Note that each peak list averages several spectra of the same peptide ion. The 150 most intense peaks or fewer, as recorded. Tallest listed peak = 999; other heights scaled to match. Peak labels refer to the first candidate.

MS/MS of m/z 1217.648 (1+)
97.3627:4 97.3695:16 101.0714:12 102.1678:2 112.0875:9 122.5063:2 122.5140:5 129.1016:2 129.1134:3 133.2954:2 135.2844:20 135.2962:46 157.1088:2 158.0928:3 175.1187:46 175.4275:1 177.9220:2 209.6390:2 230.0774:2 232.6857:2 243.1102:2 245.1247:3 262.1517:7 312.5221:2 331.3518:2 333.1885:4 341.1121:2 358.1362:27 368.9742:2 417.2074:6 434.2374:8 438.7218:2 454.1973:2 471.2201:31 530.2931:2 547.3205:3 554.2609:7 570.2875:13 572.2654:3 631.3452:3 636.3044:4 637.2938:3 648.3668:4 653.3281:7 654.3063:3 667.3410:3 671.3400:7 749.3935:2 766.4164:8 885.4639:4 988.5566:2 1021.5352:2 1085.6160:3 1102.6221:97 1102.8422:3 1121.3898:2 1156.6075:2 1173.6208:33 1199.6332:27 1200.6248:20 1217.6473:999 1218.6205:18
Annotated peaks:
175.12 → y1 +R
262.15 → y2 +S
333.19 → y3 +A
434.24 → y4 +T
547.32 → y5 +L
648.37 → y6 +T
1102.62 → y10
230.08 → b2 +DN
358.14 → b3 +Q
471.22 → b4 +I
570.29 → b5 +V
671.34 → b6 +T
885.46 → b8 +LT
157.11 → y1-H2O
530.29 → y5-NH3
631.35 → y6-NH3
653.33 → b6-H2O
654.31 → b6-NH3
766.42 → b7-H2O
1199.63 → prec-H2O
1217.65 → prec
243.11 → int(NQ)
101.07 → imm Q
112.09 → imm R-NH3
129.11 → imm R
1200.62 → prec-H2O M+1
Assignment: DNQIVTLTASR
Certainty: 99%
Competing matches: none found
Mods: none; Calculated monoisotopic mass: 1216.6412 Da; Bonds covered: 10 of 10; From protein: Uncharacterized lipoprotein YajG (yajG, P0ADA5); Residues: 64-74; Organism: Escherichia coli; Residues the ladder does not order: none

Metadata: Organism of origin: Escherichia coli. Method used for fragmentation: HCD.